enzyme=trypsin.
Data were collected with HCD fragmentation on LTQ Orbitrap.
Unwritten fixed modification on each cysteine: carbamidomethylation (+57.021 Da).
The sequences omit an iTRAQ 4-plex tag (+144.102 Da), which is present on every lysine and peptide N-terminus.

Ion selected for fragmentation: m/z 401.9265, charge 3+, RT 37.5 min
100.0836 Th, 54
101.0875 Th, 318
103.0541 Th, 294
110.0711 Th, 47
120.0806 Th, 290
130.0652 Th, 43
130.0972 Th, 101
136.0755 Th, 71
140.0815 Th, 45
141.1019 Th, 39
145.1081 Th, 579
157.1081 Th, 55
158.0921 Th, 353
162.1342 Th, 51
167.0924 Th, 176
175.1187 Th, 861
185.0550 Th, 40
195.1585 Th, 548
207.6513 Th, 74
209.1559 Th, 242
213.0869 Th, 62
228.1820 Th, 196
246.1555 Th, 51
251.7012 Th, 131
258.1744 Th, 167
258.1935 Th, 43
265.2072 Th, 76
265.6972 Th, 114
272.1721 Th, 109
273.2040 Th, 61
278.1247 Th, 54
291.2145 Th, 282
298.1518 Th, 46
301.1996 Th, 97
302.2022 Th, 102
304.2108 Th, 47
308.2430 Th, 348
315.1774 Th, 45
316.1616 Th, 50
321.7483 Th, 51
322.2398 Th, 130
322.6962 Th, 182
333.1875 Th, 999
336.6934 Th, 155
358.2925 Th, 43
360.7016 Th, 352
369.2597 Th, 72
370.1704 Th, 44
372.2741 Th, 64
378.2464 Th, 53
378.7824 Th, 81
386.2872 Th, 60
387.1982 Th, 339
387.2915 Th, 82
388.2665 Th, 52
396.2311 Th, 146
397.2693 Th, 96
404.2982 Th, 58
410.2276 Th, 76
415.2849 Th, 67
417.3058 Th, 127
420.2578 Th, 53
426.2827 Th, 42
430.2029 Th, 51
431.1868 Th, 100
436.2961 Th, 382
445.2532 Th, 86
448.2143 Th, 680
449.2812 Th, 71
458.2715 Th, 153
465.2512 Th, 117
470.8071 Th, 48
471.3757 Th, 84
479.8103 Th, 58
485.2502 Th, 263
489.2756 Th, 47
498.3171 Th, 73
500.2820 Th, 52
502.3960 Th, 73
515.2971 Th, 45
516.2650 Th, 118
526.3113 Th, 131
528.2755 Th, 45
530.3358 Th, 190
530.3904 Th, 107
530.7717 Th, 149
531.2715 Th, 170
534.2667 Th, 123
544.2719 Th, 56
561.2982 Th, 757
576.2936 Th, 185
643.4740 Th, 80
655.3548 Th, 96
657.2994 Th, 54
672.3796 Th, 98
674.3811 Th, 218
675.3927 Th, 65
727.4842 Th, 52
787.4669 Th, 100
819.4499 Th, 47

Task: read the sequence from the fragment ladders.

The precursor is at m/z 401.9265, its charge is 3+, and its neutral mass is 1202.758 Da.

y series (read from the C-terminus; start 19.018, water plus a proton):
y1 175.1187: +156.1009 = R
y2 246.1555: +71.0368 = A
y3 333.1875: +87.0320 = S
y4 448.2143: +115.0268 = D
y5 561.2982: +113.0839 = L/I
y6 674.3811: +113.0829 = L/I
y7 787.4669: +113.0858 = L/I
From the final y ion to the whole peptide (MH+): 416.30 = K(+144.10) with the terminal +144.10

b fragments, read from the N-terminus, starting with one proton (1.007):
b1 417.3058: +416.2985 = K(+144.10) with the terminal +144.10
b2 530.3904: +113.0846 = L/I
b3 643.4740: +113.0836 = L/I

The match is KLILDSAR (calculated mass 1202.759 Da). The masses do not tell L from I, so that choice is not read from the ladders.

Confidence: 99%
Peaks accounted for: 145.1081 is cleaved tag, 157.1081 is y1-H2O+, 158.0921 is y1-NH3+, 175.1187 is y1+, 209.1559 is b1++, 246.1555 is y2+, 265.6972 is b2++, 315.1774 is y3-H2O+, 316.1616 is y3-NH3+, 322.2398 is b3++, 333.1875 is y3+, 378.7824 is b4++, 417.3058 is b1+, 430.2029 is y4-H2O+, 431.1868 is y4-NH3+, 436.2961 is b5++, 448.2143 is y4+, 470.8071 is b6-H2O++, 479.8103 is b6++, 502.3960 is a2+, 530.3904 is b2+, 544.2719 is y5-NH3+, 561.2982 is y5+, 643.4740 is b3+, 674.3811 is y6+, 787.4669 is y7+